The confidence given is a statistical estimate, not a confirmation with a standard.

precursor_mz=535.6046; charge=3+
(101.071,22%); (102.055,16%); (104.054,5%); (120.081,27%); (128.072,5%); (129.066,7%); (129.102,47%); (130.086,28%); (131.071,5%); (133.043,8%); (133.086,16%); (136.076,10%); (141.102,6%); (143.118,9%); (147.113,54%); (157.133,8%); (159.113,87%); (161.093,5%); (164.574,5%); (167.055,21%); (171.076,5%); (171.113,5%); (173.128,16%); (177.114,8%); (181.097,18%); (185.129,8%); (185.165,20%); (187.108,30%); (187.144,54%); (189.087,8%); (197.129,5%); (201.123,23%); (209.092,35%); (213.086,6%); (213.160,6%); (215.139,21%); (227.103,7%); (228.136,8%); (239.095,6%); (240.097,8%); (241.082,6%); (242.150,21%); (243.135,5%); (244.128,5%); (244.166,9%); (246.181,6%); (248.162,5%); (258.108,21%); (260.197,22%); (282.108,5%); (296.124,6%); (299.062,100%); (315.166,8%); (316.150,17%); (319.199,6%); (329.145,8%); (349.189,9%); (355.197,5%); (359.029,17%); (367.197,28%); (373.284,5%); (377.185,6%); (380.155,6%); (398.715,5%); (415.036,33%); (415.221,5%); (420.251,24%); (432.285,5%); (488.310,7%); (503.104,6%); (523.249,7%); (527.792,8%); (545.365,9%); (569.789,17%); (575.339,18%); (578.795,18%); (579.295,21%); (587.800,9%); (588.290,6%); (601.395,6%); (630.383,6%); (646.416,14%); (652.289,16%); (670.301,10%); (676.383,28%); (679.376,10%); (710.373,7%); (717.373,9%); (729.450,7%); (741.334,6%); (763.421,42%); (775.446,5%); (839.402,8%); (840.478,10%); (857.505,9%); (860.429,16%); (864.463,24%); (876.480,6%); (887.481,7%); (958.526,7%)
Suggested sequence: EPSVQEATSTSDILK - high, 99%
PTMs: none
Formula: C67H113N17O28
Theoretical neutral mass: 1603.7941 Da
Precursor mass error: -1.3 ppm
Explained intensity: 34%
Bond coverage: 10 of 14
Taxon: Homo sapiens
Measured neutral mass: 1603.792 Da
Peak annotations:
immonium Q 101.071
a1 102.055
y1-H2O 129.102
y1-NH3 130.086
y1 147.113
y3²⁺ 187.144
b2-H2O 209.092
b2 227.103
y2 260.197
b3-H2O 296.124
internal SVQ 315.166
internal SDI 316.150
internal QEA 329.145
y3 373.284
y4 488.310
b5-H2O 523.249
y5 575.339
y11-H2O²⁺ 587.800
y11-NH3²⁺ 588.290
b6-H2O 652.289
b6 670.301
y6 676.383
b7 741.334
y7 763.421
y8 864.463

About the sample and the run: Sample origin: Homo sapiens. The sample: material: colorectal tissue, microdissected cells (FFPE); clinical group: adenoma. Digestion of the proteins employed trypsin. Method used for fragmentation: HCD.